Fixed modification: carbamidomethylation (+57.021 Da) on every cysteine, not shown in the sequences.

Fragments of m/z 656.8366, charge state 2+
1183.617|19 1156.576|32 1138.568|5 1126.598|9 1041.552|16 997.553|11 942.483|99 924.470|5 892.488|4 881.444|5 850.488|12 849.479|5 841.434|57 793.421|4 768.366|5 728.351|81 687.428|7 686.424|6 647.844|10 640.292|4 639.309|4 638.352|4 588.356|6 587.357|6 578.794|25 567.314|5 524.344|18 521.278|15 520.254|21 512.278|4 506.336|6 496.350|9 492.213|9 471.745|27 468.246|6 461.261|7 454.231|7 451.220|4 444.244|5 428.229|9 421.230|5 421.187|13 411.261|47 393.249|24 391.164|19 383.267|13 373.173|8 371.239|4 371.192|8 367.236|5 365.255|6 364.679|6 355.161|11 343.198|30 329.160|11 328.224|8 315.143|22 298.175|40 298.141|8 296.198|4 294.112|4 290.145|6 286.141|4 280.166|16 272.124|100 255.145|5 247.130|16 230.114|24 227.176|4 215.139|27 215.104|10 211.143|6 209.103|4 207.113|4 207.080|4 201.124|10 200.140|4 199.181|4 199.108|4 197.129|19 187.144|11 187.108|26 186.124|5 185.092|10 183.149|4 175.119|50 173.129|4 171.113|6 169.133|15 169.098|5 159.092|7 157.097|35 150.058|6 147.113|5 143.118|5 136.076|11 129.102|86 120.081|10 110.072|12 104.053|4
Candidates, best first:
#1 GVDVTLAHVMDR (99%)
Modified residues: none; Formula: C55H93N17O18S; Mass error: -1.4 ppm; Explained intensity: 59%; Backbone bonds with an ion: 9 of 11; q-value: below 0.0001; Neutral mass: 1311.659 Da
Peak annotations:
- 272.124: b3
- 942.483: y8
- 129.102: a2
- 728.351: y6
- 841.434: y7
- 175.119: y1
- 157.097: b2
- 1156.576: y10
- 343.198: a4
- 215.139: int. TL
- 471.745: y8 2+
- 187.108: int. VD-CO
- 578.794: y10 2+
- 520.254: y4
- 197.129: int. TL-H2O
- 1041.552: y9
- 521.278: y9 2+
- 421.187: y3
- 110.072: imm(H)
- 187.144: int. TL-CO
- 201.124: int. VT
- 215.104: int. VD
- 371.192: b4
- 454.231: b5-H2O
- 364.679: y6 2+
- 290.145: y2
- 567.314: b6-H2O
- 924.470: y8-H2O
- 638.352: b7-H2O
- 640.292: y5-NH3
- 209.103: int. AH
- 639.309: y5-H2O
- 173.129: int. VT-CO
- 104.053: imm(M)
- 793.421: b8
- 892.488: b9

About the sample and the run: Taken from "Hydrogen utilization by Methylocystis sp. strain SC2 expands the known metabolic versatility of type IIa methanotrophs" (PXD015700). Derived from Methylocystis hydrogenophila. The study tests whether the type IIa methanotroph Methylocystis sp. strain SC2 can use hydrogen together with methane to raise biomass and protein yield. Cultures were grown at different CH4/O2 ratios with or without added H2, and their proteomes were compared by label-free proteomics. Recorded for this sample: strain: SC2; material: cells. The protease used was trypsin. Acquisition was done on Q Exactive.